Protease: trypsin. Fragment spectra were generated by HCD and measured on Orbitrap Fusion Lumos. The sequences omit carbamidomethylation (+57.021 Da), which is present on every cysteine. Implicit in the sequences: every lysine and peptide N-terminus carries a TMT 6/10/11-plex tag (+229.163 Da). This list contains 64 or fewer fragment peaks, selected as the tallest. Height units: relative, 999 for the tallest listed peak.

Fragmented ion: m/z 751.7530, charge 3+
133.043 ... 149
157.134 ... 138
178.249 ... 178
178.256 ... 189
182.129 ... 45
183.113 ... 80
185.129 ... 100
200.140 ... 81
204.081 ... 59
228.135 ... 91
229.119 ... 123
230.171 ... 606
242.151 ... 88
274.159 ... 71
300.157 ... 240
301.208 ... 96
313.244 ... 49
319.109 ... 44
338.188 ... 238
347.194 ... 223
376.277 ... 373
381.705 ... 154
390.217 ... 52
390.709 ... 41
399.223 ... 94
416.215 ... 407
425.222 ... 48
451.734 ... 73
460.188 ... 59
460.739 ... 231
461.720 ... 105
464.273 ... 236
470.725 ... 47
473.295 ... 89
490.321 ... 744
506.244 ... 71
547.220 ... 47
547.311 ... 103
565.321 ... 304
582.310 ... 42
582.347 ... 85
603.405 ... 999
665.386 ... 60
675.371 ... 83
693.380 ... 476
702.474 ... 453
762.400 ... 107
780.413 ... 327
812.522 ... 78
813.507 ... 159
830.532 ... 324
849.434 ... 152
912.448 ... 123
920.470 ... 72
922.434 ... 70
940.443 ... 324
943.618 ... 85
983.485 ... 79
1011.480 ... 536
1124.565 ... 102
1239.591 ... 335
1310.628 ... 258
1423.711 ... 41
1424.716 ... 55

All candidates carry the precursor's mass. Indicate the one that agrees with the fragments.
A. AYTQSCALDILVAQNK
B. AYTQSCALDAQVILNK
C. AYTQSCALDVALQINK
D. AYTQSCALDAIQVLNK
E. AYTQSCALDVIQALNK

D, i.e. AYTQSCALDAIQVLNK. b and y ions matched to peaks: 11 for A, 14 for B, 12 for C, 17 for D and 12 for E.

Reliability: 99%
Ion assignments:
m/z 133.04: imm C(cam)
m/z 157.13: AL-CO internal
m/z 185.13: AL internal
m/z 200.14: QV-CO internal
m/z 228.14: QV internal
m/z 229.12: LD internal
m/z 230.17: cleaved tag
m/z 242.15: IQ internal
m/z 300.16: ALD internal
m/z 301.21: b1
m/z 319.11: SCA internal
m/z 376.28: y1
m/z 460.19: CALD internal
m/z 464.27: b2
m/z 473.30: y2-NH3
m/z 490.32: y2
m/z 547.31: b3-H2O
m/z 565.32: b3
m/z 603.41: y3
m/z 665.39: a4
m/z 675.37: b4-H2O
m/z 693.38: b4
m/z 702.47: y4
m/z 762.40: b5-H2O
m/z 780.41: b5
m/z 813.51: y5-NH3
m/z 830.53: y5
m/z 912.45: a6
m/z 922.43: b6-H2O
m/z 940.44: b6
m/z 943.62: y6
m/z 983.49: a7
m/z 1011.48: b7
m/z 1124.57: b8
m/z 1239.59: b9
m/z 1310.63: b10
m/z 1423.71: b11
m/z 1424.72: b11 13C